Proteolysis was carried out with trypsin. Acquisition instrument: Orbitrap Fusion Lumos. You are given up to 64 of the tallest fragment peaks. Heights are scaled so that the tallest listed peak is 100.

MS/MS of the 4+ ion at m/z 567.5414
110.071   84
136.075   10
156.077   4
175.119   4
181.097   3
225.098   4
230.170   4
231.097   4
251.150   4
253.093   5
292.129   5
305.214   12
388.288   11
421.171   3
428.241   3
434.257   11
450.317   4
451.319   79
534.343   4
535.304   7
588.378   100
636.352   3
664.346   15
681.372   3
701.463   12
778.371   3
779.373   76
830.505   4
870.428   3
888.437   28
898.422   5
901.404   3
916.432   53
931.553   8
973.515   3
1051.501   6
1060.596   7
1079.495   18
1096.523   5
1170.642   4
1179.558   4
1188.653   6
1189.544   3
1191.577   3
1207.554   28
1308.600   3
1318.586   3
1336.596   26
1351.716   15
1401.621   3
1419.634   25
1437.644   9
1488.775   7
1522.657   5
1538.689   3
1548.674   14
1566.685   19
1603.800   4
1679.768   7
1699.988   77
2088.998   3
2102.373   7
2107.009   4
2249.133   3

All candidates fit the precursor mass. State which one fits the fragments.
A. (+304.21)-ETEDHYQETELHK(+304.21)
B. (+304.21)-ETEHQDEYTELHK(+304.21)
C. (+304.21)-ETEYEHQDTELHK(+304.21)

It is A, (+304.21)-ETEDHYQETELHK(+304.21).

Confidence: firm, 99%
Peak identities:
451.319 → y1
588.378 → y2
701.463 → y3
830.505 → y4
931.553 → y5
1060.596 → y6
1188.653 → y7
1351.716 → y8
1488.775 → y9
1603.800 → y10
434.257 → b1
535.304 → b2
664.346 → b3
779.373 → b4
916.432 → b5
1079.495 → b6
1207.554 → b7
1336.596 → b8
1437.644 → b9
1566.685 → b10
1679.768 → b11
1170.642 → y7-H2O
898.422 → b5-H2O
1189.544 → b7-H2O
1318.586 → b8-H2O
1419.634 → b9-H2O
1548.674 → b10-H2O
636.352 → a3
888.437 → a5
1051.501 → a6
1179.558 → a7
1308.600 → a8
1538.689 → a10
225.098 → internal DH-CO
231.097 → internal TE
251.150 → internal LH
253.093 → internal DH
292.129 → internal YQ
421.171 → internal YQE
110.071 → immonium H
136.075 → immonium Y
305.214 → whole tag